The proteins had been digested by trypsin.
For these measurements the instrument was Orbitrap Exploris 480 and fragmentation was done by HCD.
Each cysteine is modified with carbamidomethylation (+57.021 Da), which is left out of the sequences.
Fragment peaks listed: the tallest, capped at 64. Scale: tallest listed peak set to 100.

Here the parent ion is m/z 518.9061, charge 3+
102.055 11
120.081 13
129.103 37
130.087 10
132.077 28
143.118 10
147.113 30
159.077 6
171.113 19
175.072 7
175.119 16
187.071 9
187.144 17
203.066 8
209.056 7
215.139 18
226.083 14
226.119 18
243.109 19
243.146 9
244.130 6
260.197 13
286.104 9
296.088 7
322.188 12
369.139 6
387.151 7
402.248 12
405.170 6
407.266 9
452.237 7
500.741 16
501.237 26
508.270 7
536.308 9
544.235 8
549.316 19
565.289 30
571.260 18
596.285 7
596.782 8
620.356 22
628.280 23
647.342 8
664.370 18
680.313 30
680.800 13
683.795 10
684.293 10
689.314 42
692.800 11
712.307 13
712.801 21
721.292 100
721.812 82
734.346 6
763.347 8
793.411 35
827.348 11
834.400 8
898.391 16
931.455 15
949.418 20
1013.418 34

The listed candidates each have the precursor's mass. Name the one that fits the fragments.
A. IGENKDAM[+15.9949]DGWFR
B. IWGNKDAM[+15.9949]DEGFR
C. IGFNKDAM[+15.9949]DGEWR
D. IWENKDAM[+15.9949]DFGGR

A: IGENKDAM[+15.9949]DGWFR. Matched b and y ions per candidate: 12 for A, 3 for B, 4 for C and 2 for D.

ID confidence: firm
Ion assignments: 175.119 = y1 +R | 322.188 = y2 +F | 508.270 = y3 +W | 565.289 = y4 +G | 680.313 = y5 +D | 827.348 = y6 +M[+15.9949] | 898.391 = y7 +A | 1013.418 = y8 +D | 571.260 = y9++ +K | 628.280 = y10++ +N | 692.800 = y11++ +E | 171.113 = b2 +IG | 405.170 = y6-H2O++ | 949.418 = y8-CH4SO | 596.285 = y10-CH4SO++ | 683.795 = y11-H2O++ | 684.293 = y11-NH3++ | 712.307 = y12-H2O++ | 712.801 = y12-NH3++ | 143.118 = a2 | 102.055 = E immonium | 120.081 = F immonium | 596.782 = y10-CH4SO++ isotope